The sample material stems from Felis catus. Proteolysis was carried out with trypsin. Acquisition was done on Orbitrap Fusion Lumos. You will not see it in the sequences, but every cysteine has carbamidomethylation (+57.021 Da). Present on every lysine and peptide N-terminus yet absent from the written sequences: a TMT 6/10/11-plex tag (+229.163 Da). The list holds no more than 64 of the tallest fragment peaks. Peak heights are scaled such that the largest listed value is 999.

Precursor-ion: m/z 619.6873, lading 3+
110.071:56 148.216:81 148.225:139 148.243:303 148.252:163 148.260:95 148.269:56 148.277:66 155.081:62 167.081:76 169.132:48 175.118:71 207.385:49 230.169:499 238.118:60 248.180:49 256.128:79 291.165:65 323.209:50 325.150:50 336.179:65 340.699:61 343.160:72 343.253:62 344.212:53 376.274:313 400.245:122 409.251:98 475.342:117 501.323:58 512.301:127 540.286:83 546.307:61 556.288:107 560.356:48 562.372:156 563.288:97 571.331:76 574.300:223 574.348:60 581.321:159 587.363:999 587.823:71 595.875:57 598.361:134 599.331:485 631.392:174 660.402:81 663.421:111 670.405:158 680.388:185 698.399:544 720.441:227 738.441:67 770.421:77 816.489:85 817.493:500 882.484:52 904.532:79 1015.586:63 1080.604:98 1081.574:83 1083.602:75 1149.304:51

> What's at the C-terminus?
It is lysine (K).

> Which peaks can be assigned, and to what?
b6 at 698.399, y6 at 817.493, whole tag at 230.169, b5 at 599.331, y1 at 376.274, y5 at 720.441, b6-18 at 680.388, b5-18 at 581.321, a6 at 670.405, y3 at 562.372, b4 at 512.301, y6-18(2+) at 400.245, y2 at 475.342, y4 at 663.421, y6(2+) at 409.251, internal-PAS at 256.128, y7 at 904.532, internal-PSAS at 343.160, internal-PAS-18 at 238.118, b2 at 344.212, b8 at 882.484, y4-18(2+) at 323.209

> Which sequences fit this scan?
GGPASVPSASPGTSVK 99%